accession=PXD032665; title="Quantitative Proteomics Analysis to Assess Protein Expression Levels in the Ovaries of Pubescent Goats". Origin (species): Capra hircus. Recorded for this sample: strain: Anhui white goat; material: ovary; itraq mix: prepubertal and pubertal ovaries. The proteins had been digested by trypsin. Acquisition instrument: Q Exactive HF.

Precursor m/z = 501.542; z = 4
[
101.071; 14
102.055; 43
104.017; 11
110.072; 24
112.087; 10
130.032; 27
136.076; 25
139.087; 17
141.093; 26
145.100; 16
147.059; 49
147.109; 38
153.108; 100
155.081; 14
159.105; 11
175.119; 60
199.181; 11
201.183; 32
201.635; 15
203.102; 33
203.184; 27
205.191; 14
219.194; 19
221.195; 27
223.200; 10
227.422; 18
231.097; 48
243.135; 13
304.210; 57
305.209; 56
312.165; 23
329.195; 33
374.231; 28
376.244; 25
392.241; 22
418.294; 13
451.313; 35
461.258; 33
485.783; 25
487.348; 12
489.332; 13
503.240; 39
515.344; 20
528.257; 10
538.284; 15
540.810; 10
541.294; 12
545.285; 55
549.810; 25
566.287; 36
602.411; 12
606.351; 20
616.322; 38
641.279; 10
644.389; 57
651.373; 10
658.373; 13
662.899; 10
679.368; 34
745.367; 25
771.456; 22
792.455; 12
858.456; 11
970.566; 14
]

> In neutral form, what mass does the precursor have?
Evaluating 4 × (m/z − 1.00728) gives 2002.139 Da.

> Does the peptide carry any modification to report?
Yes. What should be reported: an iTRAQ 8-plex tag on the N-terminus, propionamide on C2 and an iTRAQ 8-plex tag on K10.

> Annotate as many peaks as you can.
  175.119 y_1 +R
  304.210 y_2++ +K[+304.2054]
  970.566 y_5 +FTD
  485.783 y_5++
  549.810 y_6++ +Q
  606.351 y_7++ +L
  662.899 y_8++ +L
  392.241 b_1 +[+304.2054]-S
  566.287 b_2 +C[+71.0371]
  679.368 b_3 +L
  792.455 b_4 +L
  540.810 y_6-H2O++
  541.294 y_6-NH3++
  538.284 a_2
  651.373 a_3
  101.071 Imm-Q
  112.087 Imm-R-NH3
  305.209 cleaved tag

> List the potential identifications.
[+304.2054]-SC[+71.0371]LLLQFTDK[+304.2054]R (very likely)

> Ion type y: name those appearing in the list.
y1, y2, y5, y6, y7 and y8.

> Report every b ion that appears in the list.
b1, b2, b3 and b4.

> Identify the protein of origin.
RAB2A, member RAS oncogene family (A0A8C2NWP9), residues 11 to 21 (other genes whose proteins hold it: 3).